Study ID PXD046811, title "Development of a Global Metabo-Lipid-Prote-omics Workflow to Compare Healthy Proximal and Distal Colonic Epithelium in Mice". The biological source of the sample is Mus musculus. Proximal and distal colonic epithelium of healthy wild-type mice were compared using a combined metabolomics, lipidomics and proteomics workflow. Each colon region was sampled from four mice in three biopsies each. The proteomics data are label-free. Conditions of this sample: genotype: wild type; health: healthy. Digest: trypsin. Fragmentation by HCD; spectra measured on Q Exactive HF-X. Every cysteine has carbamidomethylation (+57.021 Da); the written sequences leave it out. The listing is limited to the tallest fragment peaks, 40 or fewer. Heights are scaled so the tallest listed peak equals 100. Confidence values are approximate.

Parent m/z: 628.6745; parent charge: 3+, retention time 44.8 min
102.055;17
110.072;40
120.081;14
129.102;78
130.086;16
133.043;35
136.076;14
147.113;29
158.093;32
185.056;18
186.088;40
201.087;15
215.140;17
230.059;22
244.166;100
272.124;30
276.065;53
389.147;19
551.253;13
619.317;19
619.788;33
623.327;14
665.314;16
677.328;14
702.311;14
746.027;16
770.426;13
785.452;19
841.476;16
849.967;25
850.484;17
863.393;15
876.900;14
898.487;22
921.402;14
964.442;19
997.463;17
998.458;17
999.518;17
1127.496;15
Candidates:
* NAEAVKSPEKEGVLGVEK | 60%
Ions assigned:
102.055;17 Imm-E
110.072;40 ?
120.081;14 ?
129.102;78 y1-18
130.086;16 y1-17
133.043;35 ?
136.076;14 ?
147.113;29 y1
158.093;32 a2
185.056;18 ?
186.088;40 b2
201.087;15 ?
215.140;17 ?
230.059;22 ?
244.166;100 ?
272.124;30 ?
276.065;53 ?
389.147;19 ?
551.253;13 ?
619.317;19 ?
619.788;33 ?
623.327;14 ?
665.314;16 ?
677.328;14 ?
702.311;14 ?
746.027;16 ?
770.426;13 ?
785.452;19 y15(2+)
841.476;16 ?
849.967;25 y16(2+)
850.484;17 ?
863.393;15 ?
876.900;14 ?
898.487;22 ?
921.402;14 ?
964.442;19 ?
997.463;17 ?
998.458;17 ?
999.518;17 ?
1127.496;15 ?